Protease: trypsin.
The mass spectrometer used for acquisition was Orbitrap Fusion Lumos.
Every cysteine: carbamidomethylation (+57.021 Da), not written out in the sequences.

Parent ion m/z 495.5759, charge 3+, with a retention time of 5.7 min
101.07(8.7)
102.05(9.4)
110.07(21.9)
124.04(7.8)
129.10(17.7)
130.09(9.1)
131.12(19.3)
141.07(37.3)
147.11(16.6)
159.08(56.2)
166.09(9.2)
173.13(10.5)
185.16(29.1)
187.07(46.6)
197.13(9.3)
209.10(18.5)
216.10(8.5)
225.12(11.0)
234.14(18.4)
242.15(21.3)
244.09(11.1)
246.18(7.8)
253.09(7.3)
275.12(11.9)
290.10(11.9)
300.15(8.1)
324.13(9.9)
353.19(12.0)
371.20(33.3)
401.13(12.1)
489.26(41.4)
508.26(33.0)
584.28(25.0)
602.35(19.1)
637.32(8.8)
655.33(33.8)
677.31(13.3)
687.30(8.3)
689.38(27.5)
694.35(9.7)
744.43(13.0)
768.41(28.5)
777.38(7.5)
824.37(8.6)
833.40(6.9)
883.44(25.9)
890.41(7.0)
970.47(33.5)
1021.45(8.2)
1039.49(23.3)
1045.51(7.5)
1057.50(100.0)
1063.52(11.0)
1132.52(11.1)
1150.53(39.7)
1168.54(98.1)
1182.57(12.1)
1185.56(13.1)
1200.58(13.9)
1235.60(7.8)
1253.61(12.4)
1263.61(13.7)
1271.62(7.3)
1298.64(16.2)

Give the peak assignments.
101.07	imm(Q)
102.05	imm(E)
110.07	imm(H)
129.10	y1-18
130.09	y1-17
147.11	y1
159.08	a2
187.07	b2
234.14	y2
242.15	internal LQ
275.12	internal HH
290.10	internal SSD
300.15	b3
353.19	y3-18
371.20	y3
508.26	y4
584.28	y10-18^2+
637.32	y5-18
655.33	y5
768.41	y6
883.44	y7
970.47	y8
1039.49	y9-18
1057.50	y9
1168.54	y10-17
1185.56	y10
1298.64	y11

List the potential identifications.
GELQSSDLFHHSK
Est. probability: 99%
Apparently also in the isolation window: TGGVDFHMK, charge 2, m/z 496.24; its peaks: b3 216.10, y5 677.31, y7 833.40, y8 890.41